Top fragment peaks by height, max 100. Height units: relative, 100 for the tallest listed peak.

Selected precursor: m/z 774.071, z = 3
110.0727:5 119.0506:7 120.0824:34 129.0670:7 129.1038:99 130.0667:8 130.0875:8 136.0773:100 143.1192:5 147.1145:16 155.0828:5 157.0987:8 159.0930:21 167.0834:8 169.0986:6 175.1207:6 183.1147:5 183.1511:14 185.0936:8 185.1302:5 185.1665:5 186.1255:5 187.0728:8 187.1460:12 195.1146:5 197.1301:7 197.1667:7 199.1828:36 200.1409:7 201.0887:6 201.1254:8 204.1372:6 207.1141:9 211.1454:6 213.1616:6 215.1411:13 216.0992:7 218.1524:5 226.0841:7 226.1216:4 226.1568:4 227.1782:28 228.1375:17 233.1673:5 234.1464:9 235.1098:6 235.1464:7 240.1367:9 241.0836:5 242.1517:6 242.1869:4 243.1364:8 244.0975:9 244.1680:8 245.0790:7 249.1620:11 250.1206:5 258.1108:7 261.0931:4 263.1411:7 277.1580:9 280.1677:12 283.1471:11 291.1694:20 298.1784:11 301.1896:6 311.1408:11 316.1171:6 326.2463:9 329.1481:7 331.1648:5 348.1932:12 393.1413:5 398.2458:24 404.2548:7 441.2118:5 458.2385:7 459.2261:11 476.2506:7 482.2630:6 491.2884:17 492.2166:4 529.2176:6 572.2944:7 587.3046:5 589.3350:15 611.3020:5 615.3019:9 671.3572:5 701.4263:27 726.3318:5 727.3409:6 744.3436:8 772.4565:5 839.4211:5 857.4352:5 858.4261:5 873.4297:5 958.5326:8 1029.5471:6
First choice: LIVYFYDNVYAGEAPISISGK isolated at M+1
Estimated probability: 50%
Not ruled out: LIVYFYDN[Deamidated]VYAGEAPISISGK, probability 40%
Measured neutral mass: 2319.191 Da (M+1 peak)
Identified fragments (best match):
imm F 120.0824
y1-H2O 129.1038
y1-NH3 130.0875
imm Y 136.0773
y1 147.1145
y2-H2O 186.1255
a2 199.1828
y2 204.1372
b2 227.1782
AGE internal 258.1108
PIS-H2O internal 280.1677
y3 291.1694
PIS internal 298.1784
b3 326.2463
DNV internal 329.1481
YDN internal 393.1413
y4 404.2548
y5 491.2884
YDNV internal 492.2166
y7 701.4263
y8 772.4565
y10 958.5326

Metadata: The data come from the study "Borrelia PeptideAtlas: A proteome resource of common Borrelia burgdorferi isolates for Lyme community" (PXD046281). The material is from Borreliella burgdorferi. Experimental condition: strain: B31; time: stationary phase; method: Q Exactive.